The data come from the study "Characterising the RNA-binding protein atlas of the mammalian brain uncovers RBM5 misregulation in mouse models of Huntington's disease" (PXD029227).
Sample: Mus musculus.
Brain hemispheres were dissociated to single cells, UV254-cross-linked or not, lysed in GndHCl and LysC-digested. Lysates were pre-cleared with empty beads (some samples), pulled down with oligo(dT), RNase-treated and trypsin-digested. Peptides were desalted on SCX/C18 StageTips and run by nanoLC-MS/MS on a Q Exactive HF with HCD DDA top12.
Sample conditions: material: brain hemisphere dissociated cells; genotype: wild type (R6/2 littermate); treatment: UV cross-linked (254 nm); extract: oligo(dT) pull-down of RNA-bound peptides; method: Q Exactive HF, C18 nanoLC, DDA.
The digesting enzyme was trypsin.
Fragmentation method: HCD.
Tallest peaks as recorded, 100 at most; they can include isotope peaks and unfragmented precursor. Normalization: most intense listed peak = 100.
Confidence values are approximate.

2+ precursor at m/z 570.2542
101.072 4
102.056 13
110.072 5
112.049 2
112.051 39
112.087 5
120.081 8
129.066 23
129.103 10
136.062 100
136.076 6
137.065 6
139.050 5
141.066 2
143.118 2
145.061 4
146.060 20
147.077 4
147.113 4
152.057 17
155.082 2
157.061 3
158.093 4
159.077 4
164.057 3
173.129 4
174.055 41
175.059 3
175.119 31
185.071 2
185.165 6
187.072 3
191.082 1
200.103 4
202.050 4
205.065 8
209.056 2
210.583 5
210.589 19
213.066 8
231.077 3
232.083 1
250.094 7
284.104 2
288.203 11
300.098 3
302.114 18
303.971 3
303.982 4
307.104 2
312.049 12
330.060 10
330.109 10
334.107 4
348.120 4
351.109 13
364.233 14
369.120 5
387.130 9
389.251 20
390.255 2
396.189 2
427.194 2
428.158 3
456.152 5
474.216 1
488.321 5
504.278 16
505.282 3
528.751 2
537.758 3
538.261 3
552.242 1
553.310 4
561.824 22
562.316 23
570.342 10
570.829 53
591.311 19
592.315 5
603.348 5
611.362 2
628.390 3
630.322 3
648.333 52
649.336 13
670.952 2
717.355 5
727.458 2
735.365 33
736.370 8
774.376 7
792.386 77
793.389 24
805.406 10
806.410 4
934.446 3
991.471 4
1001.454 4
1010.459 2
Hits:
#1 EW(diox)GSGSDTLR [90%]
PTMs: dioxidation on W2 | Elemental formula: C46H70N14O20 | Monoisotopic mass: 1138.4891 Da | Error: +4.2 ppm | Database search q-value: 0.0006 | Species: Mus musculus | Measured neutral mass: 1138.494 Da | Residues whose order the peaks leave open: none
Marked peaks:
y(8) 792.39
y(6) 648.33
y(7) 735.37
y(1) 175.12
y(8)+i 793.39
y(3) 389.25
y(5) 591.31
y(4) 504.28
a(1) 102.06
y(6)+i 649.34
y(2) 288.20
b(2)-H2O 330.11
b(3)-H2O 387.13
y(7)+i 736.37
y(8)-H2O 774.38
y(5)+i 592.32
y(7)-H2O 717.36
immonium R-NH3 112.09
b(2) 348.12
y(1)-NH3 158.09
y(4)+i 505.28
y(6)-H2O 630.32
y(3)+i 390.26
y(9) 1010.46